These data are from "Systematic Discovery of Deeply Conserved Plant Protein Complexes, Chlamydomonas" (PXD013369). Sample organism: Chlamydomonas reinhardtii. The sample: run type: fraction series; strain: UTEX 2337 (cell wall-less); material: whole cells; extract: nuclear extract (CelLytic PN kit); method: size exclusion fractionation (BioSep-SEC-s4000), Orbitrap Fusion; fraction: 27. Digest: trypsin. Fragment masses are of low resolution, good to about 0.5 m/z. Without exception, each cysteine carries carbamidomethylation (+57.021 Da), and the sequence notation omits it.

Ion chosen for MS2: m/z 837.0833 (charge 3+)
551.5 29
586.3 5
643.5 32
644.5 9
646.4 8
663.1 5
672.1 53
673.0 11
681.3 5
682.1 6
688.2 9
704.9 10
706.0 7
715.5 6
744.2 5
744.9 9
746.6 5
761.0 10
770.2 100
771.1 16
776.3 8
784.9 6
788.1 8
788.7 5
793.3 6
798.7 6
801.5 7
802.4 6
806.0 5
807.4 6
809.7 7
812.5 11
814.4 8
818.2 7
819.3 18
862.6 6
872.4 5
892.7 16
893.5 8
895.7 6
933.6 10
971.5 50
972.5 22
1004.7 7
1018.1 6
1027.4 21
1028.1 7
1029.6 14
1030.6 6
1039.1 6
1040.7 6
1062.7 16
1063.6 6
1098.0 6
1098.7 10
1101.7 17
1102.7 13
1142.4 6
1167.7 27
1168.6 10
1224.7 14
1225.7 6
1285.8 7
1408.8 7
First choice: N(deam)GAAAAGDKDVPVGPSPAAM(ox)AAAAAAAAK, 0.80; alternatively another sequence or form, 0.20
Peak annotations:
551.5 29 "y13 2+"
586.3 5 "?"
643.5 32 "y15 2+"
644.5 9 "y8"
646.4 8 "?"
663.1 5 "?"
672.1 53 "y16 2+"
673.0 11 "?"
681.3 5 "?"
682.1 6 "?"
688.2 9 "?"
704.9 10 "b16 2+"
706.0 7 "?"
715.5 6 "y9"
744.2 5 "?"
744.9 9 "?"
746.6 5 "?"
761.0 10 "y18-H2O 2+"
770.2 100 "y18 2+"
771.1 16 "?"
776.3 8 "?"
784.9 6 "?"
788.1 8 "?"
788.7 5 "?"
793.3 6 "?"
798.7 6 "?"
801.5 7 "?"
802.4 6 "?"
806.0 5 "?"
807.4 6 "?"
809.7 7 "?"
812.5 11 "?"
814.4 8 "?"
818.2 7 "?"
819.3 18 "?"
862.6 6 "y10"
872.4 5 "b10"
892.7 16 "?"
893.5 8 "?"
895.7 6 "?"
933.6 10 "y11"
971.5 50 "b11"
972.5 22 "b11 isotope"
1004.7 7 "?"
1018.1 6 "?"
1027.4 21 "y23 2+"
1028.1 7 "?"
1029.6 14 "?"
1030.6 6 "?"
1039.1 6 "?"
1040.7 6 "?"
1062.7 16 "y24 2+"
1063.6 6 "?"
1098.0 6 "?"
1098.7 10 "?"
1101.7 17 "y13"
1102.7 13 "y13 isotope"
1142.4 6 "?"
1167.7 27 "b13"
1168.6 10 "b13 isotope"
1224.7 14 "b14"
1225.7 6 "b14 isotope"
1285.8 7 "y15"
1408.8 7 "b16"